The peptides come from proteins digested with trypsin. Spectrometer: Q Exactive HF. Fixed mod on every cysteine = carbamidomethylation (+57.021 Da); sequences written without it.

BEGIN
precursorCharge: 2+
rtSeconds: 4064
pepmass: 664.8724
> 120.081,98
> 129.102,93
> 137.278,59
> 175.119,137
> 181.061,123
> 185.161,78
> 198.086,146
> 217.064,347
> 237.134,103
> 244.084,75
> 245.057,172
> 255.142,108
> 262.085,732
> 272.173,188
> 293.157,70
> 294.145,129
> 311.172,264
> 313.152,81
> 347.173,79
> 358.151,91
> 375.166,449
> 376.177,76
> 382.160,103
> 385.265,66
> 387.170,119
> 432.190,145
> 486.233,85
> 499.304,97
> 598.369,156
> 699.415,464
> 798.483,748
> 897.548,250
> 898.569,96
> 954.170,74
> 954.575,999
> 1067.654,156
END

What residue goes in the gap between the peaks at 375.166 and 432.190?
A residue mass of 57.021, that of glycine (G), matches the observed gap of 57.024.

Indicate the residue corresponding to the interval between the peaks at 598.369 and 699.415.
The gap amounts to 101.046; the matching residue is threonine (T) at residue mass 101.048.

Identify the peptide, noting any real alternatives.
M[Oxidation]NLGVVTVNLPR
Reliability: 99%

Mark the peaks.
175.12 -> y1; 198.09 -> b2-CH4SO; 245.06 -> b2-NH3; 255.14 -> y2-NH3; 262.09 -> b2; 272.17 -> y2; 311.17 -> b3-CH4SO; 347.17 -> a3; 375.17 -> b3; 432.19 -> b4; 499.30 -> y4; 598.37 -> y5; 699.42 -> y6; 798.48 -> y7; 897.55 -> y8; 954.58 -> y9; 1067.65 -> y10

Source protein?
Anaerobic ribonucleoside-triphosphate reductase (nrdD, A0A0H2ZR20, Streptococcus pneumoniae), residues 419 to 430.

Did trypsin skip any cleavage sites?
Zero.

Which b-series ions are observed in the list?
b2, b3 and b4.